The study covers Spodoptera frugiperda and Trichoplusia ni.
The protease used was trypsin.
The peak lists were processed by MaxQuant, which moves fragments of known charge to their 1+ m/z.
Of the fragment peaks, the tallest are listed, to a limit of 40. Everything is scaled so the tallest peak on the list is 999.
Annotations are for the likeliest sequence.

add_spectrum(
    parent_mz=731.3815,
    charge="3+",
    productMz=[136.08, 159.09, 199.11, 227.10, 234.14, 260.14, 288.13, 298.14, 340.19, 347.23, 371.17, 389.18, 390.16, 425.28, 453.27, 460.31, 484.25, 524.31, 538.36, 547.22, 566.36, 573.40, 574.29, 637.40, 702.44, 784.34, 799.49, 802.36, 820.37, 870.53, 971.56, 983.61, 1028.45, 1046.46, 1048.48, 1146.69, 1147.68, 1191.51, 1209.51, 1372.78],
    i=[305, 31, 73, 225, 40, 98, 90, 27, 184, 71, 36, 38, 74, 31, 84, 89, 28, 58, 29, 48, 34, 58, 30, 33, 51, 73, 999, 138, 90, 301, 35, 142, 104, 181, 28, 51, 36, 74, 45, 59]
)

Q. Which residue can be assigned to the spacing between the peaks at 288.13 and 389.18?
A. Delta = 101.05; match: threonine (T) (residue mass 101.05).

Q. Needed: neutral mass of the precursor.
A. Mass (neutral) 2191.123 Da, computed as (m/z − 1.00728) × 3.

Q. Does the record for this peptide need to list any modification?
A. Yes. Modification list: carbamidomethylation on C5.

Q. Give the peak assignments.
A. {"234.14": "y2 +SK", "347.23": "y3 +L", "460.31": "y4 +I", "573.40": "y5 +I", "702.44": "y6 +E", "799.49": "y7 +P", "870.53": "y8 +A", "983.61": "y9 +L", "1372.78": "y12 +PEY", "288.13": "b2 +TW", "389.18": "b3 +T", "820.37": "b7", "1046.46": "b9 +PE", "371.17": "b3-H2O", "484.25": "b4-H2O", "802.36": "b7-H2O", "1028.45": "b9-H2O", "1191.51": "b10-H2O", "260.14": "a2", "199.11": "internal TP", "227.10": "internal PE", "298.14": "internal APE", "340.19": "internal PEI", "390.16": "internal PEY", "453.27": "internal PEII", "566.36": "internal PEIIL", "574.29": "internal PEYLA", "136.08": "immonium Y", "159.09": "immonium W"}

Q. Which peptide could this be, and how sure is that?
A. TWTLC[+57.0215]GTPEYLAPEIILSK
Confidence in the match: probable
Also possible: TWTLC[+57.0215]GTPEYLAPELILSK (outside chance)
The I/L forms fit the peaks equally well.

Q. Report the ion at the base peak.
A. m/z 799.49 is assigned as y7, that is, the last 7 residues (PEIILSK), charge 1+.

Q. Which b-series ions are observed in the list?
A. b2, b3, b7 and b9.

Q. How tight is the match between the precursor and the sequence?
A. The calculated m/z equals 731.3818; accordingly, the error equals -0.4 ppm.